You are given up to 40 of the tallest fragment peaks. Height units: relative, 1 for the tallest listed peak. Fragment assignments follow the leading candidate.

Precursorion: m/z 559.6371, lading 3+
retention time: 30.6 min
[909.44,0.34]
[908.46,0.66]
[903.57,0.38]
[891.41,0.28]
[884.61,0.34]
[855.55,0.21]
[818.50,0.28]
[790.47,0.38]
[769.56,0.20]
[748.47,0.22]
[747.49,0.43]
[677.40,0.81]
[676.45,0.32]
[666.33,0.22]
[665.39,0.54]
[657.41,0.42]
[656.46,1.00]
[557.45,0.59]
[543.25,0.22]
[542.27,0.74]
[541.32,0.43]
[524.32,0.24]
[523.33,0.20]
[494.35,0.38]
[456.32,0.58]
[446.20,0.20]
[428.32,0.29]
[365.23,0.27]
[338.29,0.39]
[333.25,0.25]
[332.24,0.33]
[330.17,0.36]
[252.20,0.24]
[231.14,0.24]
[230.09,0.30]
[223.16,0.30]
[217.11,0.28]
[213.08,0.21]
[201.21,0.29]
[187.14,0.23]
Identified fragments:
| m/z | ion |
|---|---|
| 456.32 | y4 |
| 557.45 | y5 |
| 656.46 | y6 |
| 769.56 | y7 |
| 884.61 | y8 |
| 252.20 | b2 |
| 365.23 | b3 |
| 494.35 | b4 |
| 665.39 | b6 |
| 908.46 | b8 |
| 891.41 | b8-NH3 |
| 657.41 | y6+i |
| 666.33 | b6+i |
| 909.44 | b8+i |
Candidate: NHIENGQDIVTPLVK - confident, 99%
Formula: C73H121N21O24; Calculated mass: 1675.8893 Da; Share of listed intensity explained: 42%; Cleavages seen: 9 of 14; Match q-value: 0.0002; Neutral mass: 1675.889 Da

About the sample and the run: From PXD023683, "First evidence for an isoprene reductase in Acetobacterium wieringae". An anaerobic enrichment culture dominated by Acetobacterium wieringae (with a minor Comamonas sp.) was grown on H2/bicarbonate with or without isoprene to find proteins involved in isoprene reduction to methylbutene. Label-free comparative metaproteomics of replicate cultures from both conditions was combined with metagenome-assembled genomes. Recorded for this sample: organism: enrichment culture (Acetobacterium wieringae and Comamonas sp.); material: cells; medium: H2/bicarbonate minimal medium; treatment: no isoprene; time: 10 days. The enzyme used for digestion was trypsin. The fragmentation method was HCD, and the measurements were made on Orbitrap Fusion Lumos. Fragment masses are of low resolution, good to about 0.5 m/z.